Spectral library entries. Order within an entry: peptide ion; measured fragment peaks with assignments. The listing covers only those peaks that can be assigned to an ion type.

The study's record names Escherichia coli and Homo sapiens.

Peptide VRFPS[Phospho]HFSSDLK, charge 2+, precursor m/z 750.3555
120.081 4 F immonium
129.102 13 y1-H2O
130.086 6 y1-NH3
147.113 20 y1
239.150 9 b2-NH3
242.186 4 y2-H2O
256.177 9 b2
260.197 29 y2
375.223 5 y3
403.245 10 b3
427.226 4 b7-H3PO4^2
462.256 4 y4
470.744 5 b8-H3PO4^2
471.244 5 b8-H3PO4^2+i
549.289 10 y5
571.773 55 b10-H3PO4^2
620.762 7 b10^2
628.315 9 b11-H3PO4^2
701.368 96 precursor-H3PO4^2
701.869 100 precursor-H3PO4^2+i
706.378 11 b6-H3PO4
833.416 5 y7
853.447 5 b7-H3PO4
999.492 7 y9-H3PO4
1142.537 32 b10-H3PO4
1255.618 3 b11-H3PO4
1256.632 4 b11-H3PO4+i
Certainty: near certain, 99%